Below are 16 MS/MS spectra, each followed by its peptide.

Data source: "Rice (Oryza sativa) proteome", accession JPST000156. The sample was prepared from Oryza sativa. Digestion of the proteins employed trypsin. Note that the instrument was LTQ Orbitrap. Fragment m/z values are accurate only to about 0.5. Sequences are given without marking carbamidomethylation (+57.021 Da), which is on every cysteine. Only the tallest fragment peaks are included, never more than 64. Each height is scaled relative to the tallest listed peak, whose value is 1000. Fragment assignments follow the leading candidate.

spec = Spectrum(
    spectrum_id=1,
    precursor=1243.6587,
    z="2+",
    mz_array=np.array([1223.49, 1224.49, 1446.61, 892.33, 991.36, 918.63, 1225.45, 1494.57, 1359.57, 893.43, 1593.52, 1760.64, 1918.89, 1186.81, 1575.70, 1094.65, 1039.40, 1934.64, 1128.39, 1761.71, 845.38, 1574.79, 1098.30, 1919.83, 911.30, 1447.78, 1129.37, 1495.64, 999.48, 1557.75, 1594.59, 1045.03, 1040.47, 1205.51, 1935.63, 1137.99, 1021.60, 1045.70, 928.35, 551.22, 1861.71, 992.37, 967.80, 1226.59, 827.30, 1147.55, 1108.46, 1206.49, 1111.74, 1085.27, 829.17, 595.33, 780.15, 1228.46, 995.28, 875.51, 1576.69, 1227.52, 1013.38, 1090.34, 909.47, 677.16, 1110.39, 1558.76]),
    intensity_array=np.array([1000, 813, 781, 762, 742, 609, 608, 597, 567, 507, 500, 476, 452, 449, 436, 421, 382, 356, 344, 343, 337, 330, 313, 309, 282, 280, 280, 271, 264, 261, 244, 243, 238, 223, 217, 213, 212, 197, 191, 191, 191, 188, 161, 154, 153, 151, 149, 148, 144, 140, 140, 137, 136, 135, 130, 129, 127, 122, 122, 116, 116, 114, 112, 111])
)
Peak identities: 551.22 y5, 892.33 y9, 991.36 y10, 1090.34 y11, 1147.55 y12, 1359.57 y14, 1446.61 y15, 1574.79 y16, 1760.64 y17, 1861.71 y18, 1918.89 y19, 1045.03 y21++, 1094.65 y22++, 1137.99 y23++, 1186.81 y24++, 911.30 b9, 1039.40 b10, 1494.57 b15, 1593.52 b16, 1108.46 b11-H2O, 1223.49 b12-H2O, 1575.70 b16-H2O, 893.43 y9 iso1, 992.37 y10 iso1, 1040.47 b10 iso1, 1224.49 b12-H2O iso1, 1447.78 y15 iso1, 1495.64 b15 iso1, 1576.69 b16-H2O iso1, 1594.59 b16 iso1, 1761.71 y17 iso1, 1919.83 y19 iso1
Interpretation: IPSVGLGTWQSDPGVVGNAVYAAVK as its M+1 isotope
P(correct): 0.90
Backbone bonds with an ion: 15 of 24

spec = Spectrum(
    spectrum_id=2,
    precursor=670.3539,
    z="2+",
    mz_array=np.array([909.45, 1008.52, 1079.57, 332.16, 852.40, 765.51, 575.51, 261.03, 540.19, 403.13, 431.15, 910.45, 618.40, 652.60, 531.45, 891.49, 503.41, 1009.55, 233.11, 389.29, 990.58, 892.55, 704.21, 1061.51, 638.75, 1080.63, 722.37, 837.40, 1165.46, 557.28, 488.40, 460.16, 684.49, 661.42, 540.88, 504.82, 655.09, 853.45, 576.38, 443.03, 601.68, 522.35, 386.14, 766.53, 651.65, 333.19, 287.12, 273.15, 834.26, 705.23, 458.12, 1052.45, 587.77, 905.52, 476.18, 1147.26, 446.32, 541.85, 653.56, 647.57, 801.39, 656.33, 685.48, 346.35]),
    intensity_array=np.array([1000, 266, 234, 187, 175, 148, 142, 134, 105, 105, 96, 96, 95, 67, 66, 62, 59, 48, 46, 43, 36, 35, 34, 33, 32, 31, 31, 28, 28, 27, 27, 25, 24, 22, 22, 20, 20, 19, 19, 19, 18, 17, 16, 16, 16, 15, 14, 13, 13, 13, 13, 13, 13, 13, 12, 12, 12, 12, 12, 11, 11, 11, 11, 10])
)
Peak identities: 389.29 y3, 503.41 y4, 618.40 y5, 765.51 y6, 852.40 y7, 909.45 y8, 1008.52 y9, 504.82 y9++, 1079.57 y10, 540.19 y10++, 261.03 b2, 332.16 b3, 431.15 b4, 488.40 b5, 575.51 b6, 722.37 b7, 837.40 b8, 1165.46 b11, 891.49 y8-H2O, 990.58 y9-H2O, 1061.51 y10-H2O, 557.28 b6-H2O, 233.11 a2, 403.13 a4, 460.16 a5, 661.42 p-H2O++, 576.38 b6 iso1, 766.53 y6 iso1, 853.45 y7 iso1, 910.45 y8 iso1, 1009.55 y9 iso1, 1080.63 y10 iso1
Interpretation: FLAVGSFDNTIR
P(correct): 0.99
Backbone bonds with an ion: 9 of 11

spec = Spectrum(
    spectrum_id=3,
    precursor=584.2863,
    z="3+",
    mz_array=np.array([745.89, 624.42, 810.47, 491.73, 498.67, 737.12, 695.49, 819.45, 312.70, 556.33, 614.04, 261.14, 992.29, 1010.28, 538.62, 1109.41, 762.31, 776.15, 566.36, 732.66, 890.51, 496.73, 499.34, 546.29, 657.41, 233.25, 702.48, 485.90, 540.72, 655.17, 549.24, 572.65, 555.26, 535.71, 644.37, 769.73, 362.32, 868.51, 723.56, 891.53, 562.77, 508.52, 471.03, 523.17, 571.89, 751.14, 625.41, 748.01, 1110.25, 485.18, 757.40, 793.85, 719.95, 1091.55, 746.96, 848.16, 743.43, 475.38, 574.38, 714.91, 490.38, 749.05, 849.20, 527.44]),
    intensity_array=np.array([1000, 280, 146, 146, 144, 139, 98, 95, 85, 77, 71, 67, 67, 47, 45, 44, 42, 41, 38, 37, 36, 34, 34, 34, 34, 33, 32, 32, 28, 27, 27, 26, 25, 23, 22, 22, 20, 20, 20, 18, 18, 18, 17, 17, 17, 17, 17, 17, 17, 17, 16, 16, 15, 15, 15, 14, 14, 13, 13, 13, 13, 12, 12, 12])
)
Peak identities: 624.42 y6, 312.70 y6++, 810.47 y8, 498.67 y9++, 556.33 y10++, 614.04 y11++, 695.49 y12++, 745.89 y13++, 819.45 y14++, 261.14 b2, 491.73 y13-H2O+++, 555.26 b9-H2O++, 233.25 a2, 625.41 y6 iso1
Interpretation: IFTYDDWSVPHTAAK
P(correct): 0.99
Backbone bonds with an ion: 8 of 14

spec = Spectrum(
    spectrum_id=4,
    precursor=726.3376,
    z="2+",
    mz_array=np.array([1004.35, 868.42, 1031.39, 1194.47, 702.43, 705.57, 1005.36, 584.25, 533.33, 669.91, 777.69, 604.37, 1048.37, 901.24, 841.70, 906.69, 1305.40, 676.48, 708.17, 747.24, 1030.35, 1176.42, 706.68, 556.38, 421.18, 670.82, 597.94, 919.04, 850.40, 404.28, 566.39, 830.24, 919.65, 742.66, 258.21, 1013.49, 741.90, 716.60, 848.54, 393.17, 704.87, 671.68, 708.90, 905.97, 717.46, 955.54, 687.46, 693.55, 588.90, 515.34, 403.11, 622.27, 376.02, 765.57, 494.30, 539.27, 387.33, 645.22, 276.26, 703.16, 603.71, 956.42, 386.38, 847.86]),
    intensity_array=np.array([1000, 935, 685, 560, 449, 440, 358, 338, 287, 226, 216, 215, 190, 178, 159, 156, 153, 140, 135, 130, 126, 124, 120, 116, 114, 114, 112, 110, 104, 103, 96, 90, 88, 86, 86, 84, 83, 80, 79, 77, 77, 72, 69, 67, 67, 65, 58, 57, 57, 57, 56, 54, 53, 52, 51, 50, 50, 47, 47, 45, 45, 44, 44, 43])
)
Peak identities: 276.26 y2, 404.28 y3, 533.33 y4, 604.37 y5, 705.57 y6, 868.42 y7, 1031.39 y8, 1194.47 y9, 597.94 y9++, 258.21 b3, 421.18 b4, 584.25 b5, 747.24 b6, 848.54 b7, 1048.37 b9, 1176.42 b10, 1305.40 b11, 515.34 y4-H2O, 687.46 y6-H2O, 850.40 y7-H2O, 1013.49 y8-H2O, 403.11 b4-H2O, 566.39 b5-H2O, 830.24 b7-H2O, 901.24 b8-H2O, 1030.35 b9-H2O, 393.17 a4, 556.38 a5, 706.68 y6 iso1
Interpretation: SGIYYYTAEQEK
P(correct): 0.99
Backbone bonds with an ion: 9 of 11

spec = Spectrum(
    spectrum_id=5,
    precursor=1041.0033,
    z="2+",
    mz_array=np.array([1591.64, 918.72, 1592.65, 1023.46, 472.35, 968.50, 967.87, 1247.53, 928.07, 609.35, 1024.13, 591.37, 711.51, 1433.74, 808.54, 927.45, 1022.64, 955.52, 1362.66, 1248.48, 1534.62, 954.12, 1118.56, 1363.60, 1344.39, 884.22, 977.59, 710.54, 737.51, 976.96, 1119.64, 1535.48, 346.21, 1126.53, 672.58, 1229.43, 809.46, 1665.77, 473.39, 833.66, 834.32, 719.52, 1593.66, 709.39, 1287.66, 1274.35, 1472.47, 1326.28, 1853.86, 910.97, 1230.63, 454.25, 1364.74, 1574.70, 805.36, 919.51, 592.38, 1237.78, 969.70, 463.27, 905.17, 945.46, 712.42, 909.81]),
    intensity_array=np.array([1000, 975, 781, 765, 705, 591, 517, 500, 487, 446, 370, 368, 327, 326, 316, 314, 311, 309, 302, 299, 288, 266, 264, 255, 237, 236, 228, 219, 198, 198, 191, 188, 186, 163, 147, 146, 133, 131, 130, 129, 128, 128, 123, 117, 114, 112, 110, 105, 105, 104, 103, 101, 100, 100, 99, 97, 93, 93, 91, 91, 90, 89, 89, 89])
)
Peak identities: 472.35 y4, 609.35 y5, 737.51 y6, 808.54 y7, 955.52 y8, 1118.56 y9, 1247.53 y10, 1362.66 y11, 1433.74 y12, 1534.62 y13, 1665.77 y14, 833.66 y14++, 884.22 y15++, 1853.86 y16, 927.45 y16++, 834.32 b8, 1126.53 b10, 1344.39 b12, 1472.47 b13, 805.36 b14++, 967.87 b17++, 454.25 y4-H2O, 945.46 b9-H2O, 1591.64 b14-H2O, 719.52 b7 or y6-H2O, 918.72 b16++ or y16-H2O++, 473.39 y4 iso1, 809.46 y7 iso1, 1119.64 y9 iso1, 1248.48 y10 iso1, 1363.60 y11 iso1, 1535.48 y13 iso1, 1592.65 b14-H2O iso1
Interpretation: NISTMTADEYFAKHPEVK
P(correct): 0.99
Backbone bonds with an ion: 14 of 17

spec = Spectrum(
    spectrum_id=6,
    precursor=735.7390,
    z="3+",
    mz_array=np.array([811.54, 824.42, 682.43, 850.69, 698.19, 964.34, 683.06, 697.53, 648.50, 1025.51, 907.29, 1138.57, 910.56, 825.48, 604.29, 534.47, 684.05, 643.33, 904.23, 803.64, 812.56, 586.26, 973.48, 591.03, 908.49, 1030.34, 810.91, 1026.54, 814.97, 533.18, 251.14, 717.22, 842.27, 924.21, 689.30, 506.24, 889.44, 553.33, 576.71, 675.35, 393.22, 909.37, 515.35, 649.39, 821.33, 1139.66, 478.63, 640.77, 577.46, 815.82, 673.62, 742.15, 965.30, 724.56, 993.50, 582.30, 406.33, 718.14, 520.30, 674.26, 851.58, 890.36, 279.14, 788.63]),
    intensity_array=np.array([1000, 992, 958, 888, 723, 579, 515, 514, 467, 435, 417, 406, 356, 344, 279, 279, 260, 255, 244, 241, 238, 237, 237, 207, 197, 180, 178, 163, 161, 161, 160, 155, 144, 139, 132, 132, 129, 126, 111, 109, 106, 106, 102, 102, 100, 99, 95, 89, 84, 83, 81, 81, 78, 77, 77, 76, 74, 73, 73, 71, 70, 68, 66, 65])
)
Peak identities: 811.54 y7, 406.33 y7++, 910.56 y8, 1025.51 y9, 1138.57 y10, 682.43 y12++, 814.97 y14++, 850.69 y15++, 907.29 y16++, 964.34 y17++, 279.14 b2, 393.22 b3, 506.24 b4, 842.27 b7, 534.47 b9++, 591.03 b10++, 648.50 b11++, 698.19 b12++, 803.64 b14++, 924.21 b16++, 973.48 b17++, 1030.34 b18++, 824.42 b7-H2O, 251.14 a2, 812.56 y7 iso1, 825.48 b7-H2O iso1, 1026.54 y9 iso1, 1139.66 y10 iso1
Interpretation: DYNLAKHPQIDVPNLQVIK
P(correct): 0.99
Backbone bonds with an ion: 13 of 18

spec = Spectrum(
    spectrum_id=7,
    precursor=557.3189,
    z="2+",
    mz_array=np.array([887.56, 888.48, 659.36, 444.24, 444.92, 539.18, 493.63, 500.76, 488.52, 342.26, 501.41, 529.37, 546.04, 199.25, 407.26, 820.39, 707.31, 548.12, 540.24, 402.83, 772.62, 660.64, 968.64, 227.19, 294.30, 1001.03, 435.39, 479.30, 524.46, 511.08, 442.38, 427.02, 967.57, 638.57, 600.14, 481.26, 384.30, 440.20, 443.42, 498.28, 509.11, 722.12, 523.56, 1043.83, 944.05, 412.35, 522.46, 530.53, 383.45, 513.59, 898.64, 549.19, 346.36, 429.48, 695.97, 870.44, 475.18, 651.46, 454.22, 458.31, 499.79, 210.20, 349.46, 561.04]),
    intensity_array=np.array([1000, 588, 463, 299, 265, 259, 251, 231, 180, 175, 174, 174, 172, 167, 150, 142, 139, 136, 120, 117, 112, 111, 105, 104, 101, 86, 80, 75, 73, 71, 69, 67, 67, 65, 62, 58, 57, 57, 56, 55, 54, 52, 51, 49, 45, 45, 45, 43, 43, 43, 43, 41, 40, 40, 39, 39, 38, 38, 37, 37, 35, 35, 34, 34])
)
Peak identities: 294.30 y2, 407.26 y3, 522.46 y4, 659.36 y5, 772.62 y6, 887.56 y7, 444.24 y7++, 500.76 y8++, 227.19 b2, 342.26 b3, 707.31 b6, 820.39 b7, 967.57 b8, 870.44 y7-NH3, 435.39 y7-H2O++, 199.25 a2, 548.12 p-H2O++, 888.48 y7 iso1
Interpretation: IIDIHDIFK
P(correct): 0.99
Backbone bonds with an ion: 8 of 8

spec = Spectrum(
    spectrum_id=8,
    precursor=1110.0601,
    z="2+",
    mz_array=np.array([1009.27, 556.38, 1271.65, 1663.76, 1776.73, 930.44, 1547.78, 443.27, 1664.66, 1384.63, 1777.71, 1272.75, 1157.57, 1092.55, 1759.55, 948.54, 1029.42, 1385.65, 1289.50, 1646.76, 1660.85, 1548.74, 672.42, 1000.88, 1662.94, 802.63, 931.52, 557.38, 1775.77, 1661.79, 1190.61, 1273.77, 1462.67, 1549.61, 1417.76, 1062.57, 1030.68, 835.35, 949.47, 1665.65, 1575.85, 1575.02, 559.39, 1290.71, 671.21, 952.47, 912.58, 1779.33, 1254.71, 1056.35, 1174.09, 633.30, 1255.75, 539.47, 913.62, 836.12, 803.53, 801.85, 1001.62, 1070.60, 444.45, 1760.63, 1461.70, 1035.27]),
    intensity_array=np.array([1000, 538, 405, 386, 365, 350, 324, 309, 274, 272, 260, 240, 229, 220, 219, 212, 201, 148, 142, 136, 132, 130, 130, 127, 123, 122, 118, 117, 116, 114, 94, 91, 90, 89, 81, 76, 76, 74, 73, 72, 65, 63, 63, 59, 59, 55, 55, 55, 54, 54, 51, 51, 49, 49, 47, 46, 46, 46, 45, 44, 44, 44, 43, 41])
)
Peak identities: 443.27 y4, 556.38 y5, 671.21 y6, 930.44 y8, 1029.42 y9, 1157.57 y11, 1271.65 y12, 1384.63 y13, 1547.78 y14, 1660.85 y15, 1775.77 y16, 952.47 y17++, 1009.27 y18++, 559.39 b5, 672.42 b6, 835.35 b7, 948.54 b8, 1062.57 b9, 1190.61 b11, 1417.76 b13, 1663.76 b15, 1776.73 b16, 1254.71 y12-NH3, 1646.76 b15-NH3, 444.45 y4 iso1, 557.38 y5 iso1, 949.47 b8 iso1, 1255.75 y12-NH3 iso1, 1272.75 y12 iso1, 1385.65 y13 iso1, 1661.79 y15 iso1, 1664.66 b15 iso1, 1777.71 b16 iso1
Interpretation: SDLKDLYINGAVQMDLPGNR
P(correct): 0.99
Backbone bonds with an ion: 14 of 19

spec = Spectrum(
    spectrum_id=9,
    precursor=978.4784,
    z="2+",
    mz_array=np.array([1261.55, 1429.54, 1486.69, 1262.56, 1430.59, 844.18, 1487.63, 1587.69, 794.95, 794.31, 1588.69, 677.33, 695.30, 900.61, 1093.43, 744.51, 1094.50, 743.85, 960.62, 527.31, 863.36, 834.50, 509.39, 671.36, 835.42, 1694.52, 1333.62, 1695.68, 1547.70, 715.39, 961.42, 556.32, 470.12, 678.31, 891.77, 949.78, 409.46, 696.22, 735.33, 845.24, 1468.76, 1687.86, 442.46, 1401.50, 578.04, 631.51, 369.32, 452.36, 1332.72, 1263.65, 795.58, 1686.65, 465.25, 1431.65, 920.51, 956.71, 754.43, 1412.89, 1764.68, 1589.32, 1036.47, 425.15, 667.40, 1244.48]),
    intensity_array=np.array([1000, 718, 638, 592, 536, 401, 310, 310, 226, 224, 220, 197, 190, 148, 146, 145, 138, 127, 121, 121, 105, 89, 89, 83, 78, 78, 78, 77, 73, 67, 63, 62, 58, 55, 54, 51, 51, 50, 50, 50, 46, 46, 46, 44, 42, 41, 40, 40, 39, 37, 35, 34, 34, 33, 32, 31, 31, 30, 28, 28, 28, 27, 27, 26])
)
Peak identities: 556.32 y4, 671.36 y5, 834.50 y6, 1036.47 y8, 1093.43 y9, 1261.55 y11, 631.51 y11++, 1332.72 y12, 1429.54 y13, 715.39 y13++, 1486.69 y14, 743.85 y14++, 1587.69 y15, 794.31 y15++, 1686.65 y16, 844.18 y16++, 900.61 y17++, 369.32 b4, 527.31 b6, 695.30 b8, 863.36 b10, 920.51 b11, 1547.70 b16, 1244.48 y11-NH3, 1468.76 y14-H2O, 452.36 b5-H2O, 509.39 b6-H2O, 677.33 b8-H2O, 667.40 a8, 678.31 b8-H2O iso1, 696.22 b8 iso1, 1262.56 y11 iso1, 1430.59 y13 iso1, 1487.63 y14 iso1, 1588.69 y15 iso1
Interpretation: GVIVTGPAPAGSDYDFFSR
P(correct): 0.99
Backbone bonds with an ion: 13 of 18

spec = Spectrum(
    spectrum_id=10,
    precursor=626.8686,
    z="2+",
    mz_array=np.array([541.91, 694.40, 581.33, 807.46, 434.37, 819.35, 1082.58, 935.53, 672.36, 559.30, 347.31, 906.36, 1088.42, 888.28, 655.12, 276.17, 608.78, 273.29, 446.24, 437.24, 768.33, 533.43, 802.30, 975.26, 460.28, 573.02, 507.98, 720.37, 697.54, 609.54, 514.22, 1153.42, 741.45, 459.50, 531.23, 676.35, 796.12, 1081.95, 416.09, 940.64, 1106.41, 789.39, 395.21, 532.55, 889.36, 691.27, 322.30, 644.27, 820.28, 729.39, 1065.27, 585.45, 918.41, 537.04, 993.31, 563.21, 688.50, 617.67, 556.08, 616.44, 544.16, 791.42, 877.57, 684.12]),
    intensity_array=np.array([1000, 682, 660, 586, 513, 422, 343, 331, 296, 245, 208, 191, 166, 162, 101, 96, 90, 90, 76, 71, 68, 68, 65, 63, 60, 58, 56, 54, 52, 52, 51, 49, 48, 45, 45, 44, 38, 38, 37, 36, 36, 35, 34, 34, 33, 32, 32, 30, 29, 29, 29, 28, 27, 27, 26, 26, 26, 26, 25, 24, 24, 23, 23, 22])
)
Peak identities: 347.31 y3, 434.37 y4, 581.33 y5, 694.40 y6, 807.46 y7, 935.53 y8, 1082.58 y9, 541.91 y9++, 446.24 b4, 559.30 b5, 672.36 b6, 819.35 b7, 906.36 b8, 563.21 y5-H2O, 676.35 y6-H2O, 789.39 y7-H2O, 918.41 y8-NH3, 791.42 a7, 820.28 b7 iso1
Interpretation: VAFQLLFSSIK
P(correct): 0.99
Backbone bonds with an ion: 7 of 10

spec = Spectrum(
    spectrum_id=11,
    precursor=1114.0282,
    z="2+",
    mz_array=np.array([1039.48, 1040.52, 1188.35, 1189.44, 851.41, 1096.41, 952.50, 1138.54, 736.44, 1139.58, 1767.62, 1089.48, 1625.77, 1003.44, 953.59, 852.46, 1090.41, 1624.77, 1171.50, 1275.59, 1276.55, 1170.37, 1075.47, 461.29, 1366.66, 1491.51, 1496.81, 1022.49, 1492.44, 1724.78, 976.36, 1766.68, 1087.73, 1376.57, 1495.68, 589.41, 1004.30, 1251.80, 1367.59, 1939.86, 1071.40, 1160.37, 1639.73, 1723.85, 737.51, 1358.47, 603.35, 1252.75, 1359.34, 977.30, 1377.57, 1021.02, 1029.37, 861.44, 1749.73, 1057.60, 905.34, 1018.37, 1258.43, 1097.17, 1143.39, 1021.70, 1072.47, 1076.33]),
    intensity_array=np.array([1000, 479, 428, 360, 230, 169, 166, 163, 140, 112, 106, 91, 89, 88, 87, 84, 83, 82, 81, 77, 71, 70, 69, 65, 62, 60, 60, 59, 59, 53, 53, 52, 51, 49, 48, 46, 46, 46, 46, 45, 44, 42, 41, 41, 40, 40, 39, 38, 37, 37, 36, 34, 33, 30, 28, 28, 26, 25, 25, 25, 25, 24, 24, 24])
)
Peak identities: 461.29 y4, 589.41 y5, 736.44 y6, 851.41 y7, 952.50 y8, 1039.48 y9, 1138.54 y10, 1366.66 y12, 1495.68 y13, 1624.77 y14, 1723.85 y15, 603.35 b6, 861.44 b8, 976.36 b9, 1089.48 b10, 1275.59 b12, 1022.49 y9-NH3, 737.51 y6 iso1, 852.46 y7 iso1, 953.59 y8 iso1, 977.30 b9 iso1, 1040.52 y9 iso1, 1139.58 y10 iso1, 1276.55 b12 iso1, 1367.59 y12 iso1, 1625.77 y14 iso1, 1724.78 y15 iso1
Interpretation: GILGYVEEDLVSTDFQGDNR
P(correct): 0.99
Backbone bonds with an ion: 12 of 19

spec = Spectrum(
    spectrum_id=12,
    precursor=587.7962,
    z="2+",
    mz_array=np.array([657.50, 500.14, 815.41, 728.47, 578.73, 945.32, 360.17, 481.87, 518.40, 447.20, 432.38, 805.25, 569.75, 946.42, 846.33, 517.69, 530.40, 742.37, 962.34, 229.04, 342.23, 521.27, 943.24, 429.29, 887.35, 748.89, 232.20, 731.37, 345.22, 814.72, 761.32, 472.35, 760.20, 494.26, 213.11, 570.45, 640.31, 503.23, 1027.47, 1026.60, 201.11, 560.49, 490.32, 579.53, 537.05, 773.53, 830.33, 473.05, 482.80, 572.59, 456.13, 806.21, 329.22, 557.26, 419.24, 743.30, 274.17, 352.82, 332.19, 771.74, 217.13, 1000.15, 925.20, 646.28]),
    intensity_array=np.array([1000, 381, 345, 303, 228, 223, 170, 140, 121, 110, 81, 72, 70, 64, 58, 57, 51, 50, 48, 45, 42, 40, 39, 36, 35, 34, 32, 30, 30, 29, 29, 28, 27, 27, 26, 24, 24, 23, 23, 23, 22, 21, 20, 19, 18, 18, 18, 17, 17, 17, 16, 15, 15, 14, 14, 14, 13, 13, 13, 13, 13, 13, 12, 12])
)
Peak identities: 232.20 y2, 345.22 y3, 432.38 y4, 560.49 y5, 657.50 y6, 728.47 y7, 815.41 y8, 481.87 y9++, 530.40 y10++, 213.11 b2, 360.17 b3, 447.20 b4, 518.40 b5, 640.31 y6-NH3, 945.32 y9-NH3, 342.23 b3-H2O, 429.29 b4-H2O, 500.14 b5-H2O, 578.73 p-H2O++, 946.42 y9-NH3 iso1
Interpretation: DPFSAPQSLGR
P(correct): 0.99
Backbone bonds with an ion: 9 of 10

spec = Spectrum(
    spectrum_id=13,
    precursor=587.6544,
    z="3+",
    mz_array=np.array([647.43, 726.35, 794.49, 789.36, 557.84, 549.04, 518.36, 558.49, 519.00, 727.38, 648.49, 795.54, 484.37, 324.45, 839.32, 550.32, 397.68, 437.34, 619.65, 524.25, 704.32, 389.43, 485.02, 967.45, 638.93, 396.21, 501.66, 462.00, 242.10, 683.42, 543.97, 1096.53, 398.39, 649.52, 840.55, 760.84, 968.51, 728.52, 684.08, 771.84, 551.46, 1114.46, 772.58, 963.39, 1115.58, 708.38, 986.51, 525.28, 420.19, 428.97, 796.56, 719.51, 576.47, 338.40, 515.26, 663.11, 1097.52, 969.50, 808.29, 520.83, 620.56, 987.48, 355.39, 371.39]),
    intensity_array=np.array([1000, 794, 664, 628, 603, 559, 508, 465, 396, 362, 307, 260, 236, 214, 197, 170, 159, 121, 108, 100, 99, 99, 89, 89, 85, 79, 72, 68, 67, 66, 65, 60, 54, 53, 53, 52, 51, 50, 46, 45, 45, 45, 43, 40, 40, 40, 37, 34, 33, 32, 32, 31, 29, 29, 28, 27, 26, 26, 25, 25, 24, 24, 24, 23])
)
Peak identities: 437.34 y3, 550.32 y4, 647.43 y5, 324.45 y5++, 794.49 y6, 397.68 y6++, 462.00 y7++, 518.36 y8++, 619.65 y10++, 683.42 y11++, 396.21 b3, 524.25 b4, 726.35 b6, 839.32 b7, 967.45 b8, 484.37 b8++, 557.84 b9++, 663.11 b11++, 242.10 b2-NH3, 708.38 b6-H2O, 1096.53 b9-H2O, 525.28 b4 iso1, 551.46 y4 iso1, 648.49 y5 iso1, 727.38 b6 iso1, 795.54 y6 iso1, 968.51 b8 iso1
Interpretation: [Gln->pyro-Glu]-QFHKSDIKFPLVYR
P(correct): 0.99
Backbone bonds with an ion: 8 of 13

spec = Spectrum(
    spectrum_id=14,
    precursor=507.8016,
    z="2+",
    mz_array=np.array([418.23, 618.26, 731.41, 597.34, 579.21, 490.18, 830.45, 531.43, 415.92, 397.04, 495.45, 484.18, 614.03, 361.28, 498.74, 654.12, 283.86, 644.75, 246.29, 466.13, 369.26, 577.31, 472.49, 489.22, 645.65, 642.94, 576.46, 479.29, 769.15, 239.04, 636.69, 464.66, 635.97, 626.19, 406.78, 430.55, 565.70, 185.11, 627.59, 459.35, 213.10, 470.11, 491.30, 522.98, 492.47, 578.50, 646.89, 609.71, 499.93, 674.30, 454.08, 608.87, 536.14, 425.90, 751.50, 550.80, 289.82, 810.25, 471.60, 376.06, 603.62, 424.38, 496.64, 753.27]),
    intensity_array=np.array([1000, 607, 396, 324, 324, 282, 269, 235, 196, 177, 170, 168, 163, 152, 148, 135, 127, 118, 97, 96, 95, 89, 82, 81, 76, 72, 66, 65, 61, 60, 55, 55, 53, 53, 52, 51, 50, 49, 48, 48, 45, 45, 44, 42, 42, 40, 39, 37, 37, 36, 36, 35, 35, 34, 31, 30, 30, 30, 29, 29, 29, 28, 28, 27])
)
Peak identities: 246.29 y2, 361.28 y3, 418.23 y4, 531.43 y5, 618.26 y6, 731.41 y7, 830.45 y8, 415.92 y8++, 472.49 y9++, 185.11 b2, 397.04 b4, 484.18 b5, 597.34 b6, 466.13 b5-H2O, 579.21 b6-H2O, 751.50 b8-H2O, 369.26 a4, 498.74 p-H2O++
Interpretation: ALVLSLGDAR
P(correct): 0.99
Backbone bonds with an ion: 8 of 9

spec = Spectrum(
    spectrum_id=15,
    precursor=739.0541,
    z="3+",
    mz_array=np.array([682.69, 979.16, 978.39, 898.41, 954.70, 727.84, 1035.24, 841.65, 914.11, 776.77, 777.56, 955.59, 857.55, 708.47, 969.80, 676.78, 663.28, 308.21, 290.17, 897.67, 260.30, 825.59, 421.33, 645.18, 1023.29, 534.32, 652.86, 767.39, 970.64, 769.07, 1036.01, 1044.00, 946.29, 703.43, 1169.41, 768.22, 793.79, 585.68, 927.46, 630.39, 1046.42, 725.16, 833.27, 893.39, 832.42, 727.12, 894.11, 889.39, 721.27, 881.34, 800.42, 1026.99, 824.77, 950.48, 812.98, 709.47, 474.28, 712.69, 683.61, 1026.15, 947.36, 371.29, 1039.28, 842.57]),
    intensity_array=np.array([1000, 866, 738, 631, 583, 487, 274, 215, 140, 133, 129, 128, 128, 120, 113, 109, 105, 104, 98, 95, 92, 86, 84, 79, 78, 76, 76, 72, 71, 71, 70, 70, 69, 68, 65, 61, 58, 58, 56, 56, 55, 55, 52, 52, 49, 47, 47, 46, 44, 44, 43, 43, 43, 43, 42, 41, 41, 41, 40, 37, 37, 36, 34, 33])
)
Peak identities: 260.30 y2, 630.39 y5, 767.39 y6, 927.46 y7, 708.47 y11++, 776.77 y12++, 841.65 y13++, 898.41 y14++, 954.70 y15++, 1023.29 y16++, 682.69 y16+++, 308.21 b3, 421.33 b4, 534.32 b5, 663.28 b6, 800.42 b7, 857.55 b14++, 914.11 b15++, 978.39 b16++, 1035.24 b17++, 371.29 y3-H2O, 290.17 b3-H2O, 969.80 b16-H2O++
Interpretation: GLHLLEHFVNQCHQLEIK
P(correct): 0.99
Backbone bonds with an ion: 13 of 17

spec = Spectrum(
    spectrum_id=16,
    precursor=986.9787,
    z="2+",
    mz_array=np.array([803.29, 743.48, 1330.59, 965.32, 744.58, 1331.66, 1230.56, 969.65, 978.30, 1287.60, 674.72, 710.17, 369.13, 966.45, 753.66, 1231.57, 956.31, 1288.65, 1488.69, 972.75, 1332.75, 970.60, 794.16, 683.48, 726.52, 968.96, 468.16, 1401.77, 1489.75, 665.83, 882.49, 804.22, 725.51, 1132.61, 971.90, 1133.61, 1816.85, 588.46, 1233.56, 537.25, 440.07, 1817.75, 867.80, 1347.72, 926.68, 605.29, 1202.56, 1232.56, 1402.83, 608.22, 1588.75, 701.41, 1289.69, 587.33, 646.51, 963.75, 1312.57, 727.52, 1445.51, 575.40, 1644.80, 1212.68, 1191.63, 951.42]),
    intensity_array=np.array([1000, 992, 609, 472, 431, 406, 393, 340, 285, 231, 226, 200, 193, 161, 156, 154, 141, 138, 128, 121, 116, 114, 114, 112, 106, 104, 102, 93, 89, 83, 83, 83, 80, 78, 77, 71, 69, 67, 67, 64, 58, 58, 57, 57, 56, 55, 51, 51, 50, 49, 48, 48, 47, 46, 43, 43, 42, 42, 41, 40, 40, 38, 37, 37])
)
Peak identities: 646.51 y6, 743.48 y7, 575.40 y10++, 1347.72 y12, 674.72 y12++, 710.17 y13++, 753.66 y14++, 803.29 y15++, 369.13 b3, 468.16 b4, 1230.56 b11, 1644.80 b15, 725.51 y7-H2O, 882.49 y8-NH3, 1132.61 y10-NH3, 1233.56 y11-NH3, 1330.59 y12-NH3, 1401.77 y13-NH3, 1488.69 y14-NH3, 537.25 b5-H2O, 608.22 b6-H2O, 1212.68 b11-H2O, 440.07 a4, 1202.56 a11, 794.16 y15-H2O++ or b14++, 978.30 p-H2O++, 744.58 y7 iso1, 1231.57 b11 iso1, 1331.66 y12-NH3 iso1, 1402.83 y13-NH3 iso1, 1489.75 y14-NH3 iso1
Interpretation: [Gln->pyro-Glu]-QQEVSAPTYSRPPYGGPR
P(correct): 0.99
Backbone bonds with an ion: 8 of 17